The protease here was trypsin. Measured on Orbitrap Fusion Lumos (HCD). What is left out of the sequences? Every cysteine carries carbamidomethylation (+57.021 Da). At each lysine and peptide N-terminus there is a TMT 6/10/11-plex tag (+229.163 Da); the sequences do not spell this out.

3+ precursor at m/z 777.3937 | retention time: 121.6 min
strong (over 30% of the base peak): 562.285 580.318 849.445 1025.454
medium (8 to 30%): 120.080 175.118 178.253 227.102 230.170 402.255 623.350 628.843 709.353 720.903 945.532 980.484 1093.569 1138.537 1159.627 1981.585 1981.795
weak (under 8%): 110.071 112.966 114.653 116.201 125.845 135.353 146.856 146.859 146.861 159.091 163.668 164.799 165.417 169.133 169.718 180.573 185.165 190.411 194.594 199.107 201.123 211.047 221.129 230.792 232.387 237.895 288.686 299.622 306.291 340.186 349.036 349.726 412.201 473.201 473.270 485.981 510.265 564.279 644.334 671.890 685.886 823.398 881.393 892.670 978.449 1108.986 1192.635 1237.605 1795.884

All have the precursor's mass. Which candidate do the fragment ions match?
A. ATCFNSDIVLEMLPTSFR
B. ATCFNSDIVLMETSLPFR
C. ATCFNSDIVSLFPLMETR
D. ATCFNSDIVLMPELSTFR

Final answer: D, ATCFNSDIVLMPELSTFR. b and y ions matched in the spectrum: 12 for A, 12 for B, 10 for C and 14 for D.

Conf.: confident, 99%
Fragment annotation:
m/z 120.080: imm F
m/z 175.118: y_1
m/z 199.107: internal PE-CO
m/z 201.123: internal LS
m/z 227.102: internal PE
m/z 230.170: whole tag
m/z 340.186: internal PEL
m/z 402.255: b_2
m/z 510.265: y_4
m/z 562.285: b_3
m/z 623.350: y_5
m/z 709.353: b_4
m/z 823.398: b_5
m/z 849.445: y_7
m/z 980.484: y_8
m/z 1025.454: b_7
m/z 1093.569: y_9
m/z 1138.537: b_8
m/z 1192.635: y_10
m/z 1237.605: b_9